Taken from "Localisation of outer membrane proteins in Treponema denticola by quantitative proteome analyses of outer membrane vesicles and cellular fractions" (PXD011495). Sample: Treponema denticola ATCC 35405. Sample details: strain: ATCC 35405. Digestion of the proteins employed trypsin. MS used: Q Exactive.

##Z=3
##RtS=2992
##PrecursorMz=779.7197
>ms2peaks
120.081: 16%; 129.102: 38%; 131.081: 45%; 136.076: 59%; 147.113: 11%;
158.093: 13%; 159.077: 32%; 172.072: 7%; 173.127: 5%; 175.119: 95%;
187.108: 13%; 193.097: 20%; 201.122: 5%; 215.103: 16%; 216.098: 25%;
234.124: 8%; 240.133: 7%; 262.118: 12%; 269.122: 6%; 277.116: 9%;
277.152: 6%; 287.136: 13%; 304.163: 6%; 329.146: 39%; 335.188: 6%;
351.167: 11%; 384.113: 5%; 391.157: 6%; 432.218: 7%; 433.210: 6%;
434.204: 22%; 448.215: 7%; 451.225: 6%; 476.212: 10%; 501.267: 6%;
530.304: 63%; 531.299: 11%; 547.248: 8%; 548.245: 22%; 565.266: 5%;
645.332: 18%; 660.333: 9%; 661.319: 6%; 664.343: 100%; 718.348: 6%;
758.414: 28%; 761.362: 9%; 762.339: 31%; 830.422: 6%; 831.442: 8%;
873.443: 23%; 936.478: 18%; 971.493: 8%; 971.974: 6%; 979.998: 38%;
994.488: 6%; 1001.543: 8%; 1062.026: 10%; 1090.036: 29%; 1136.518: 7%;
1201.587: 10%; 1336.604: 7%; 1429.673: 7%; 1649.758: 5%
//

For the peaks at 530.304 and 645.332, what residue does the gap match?
A gap of 115.028 fits aspartate (D), residue mass 115.027.

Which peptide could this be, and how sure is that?
SAGYSSANRLEAEKDLDGALNR
Match confidence: 99%
Other contenders: none

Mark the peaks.
175.119,y1+ +R
530.304,y5+
645.332,y6+ +D
758.414,y7+ +L
873.443,y8+ +D
1001.543,y9+ +K
501.267,y9++
936.478,y17++
979.998,y18++ +S
1090.036,y20++ +GY
159.077,b2+ +SA
216.098,b3+ +G
1336.604,b13+
158.093,y1-NH3+
971.493,y18-NH3++
131.081,a2+
136.076,immonium Y

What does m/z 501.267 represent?
Peak m/z 501.267 -> y9++: the last 9 residues (KDLDGALNR), charge 2+.

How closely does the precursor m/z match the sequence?
Theoretical m/z 779.7192; mass error +0.7 ppm.

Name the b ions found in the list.
b2, b3 and b13.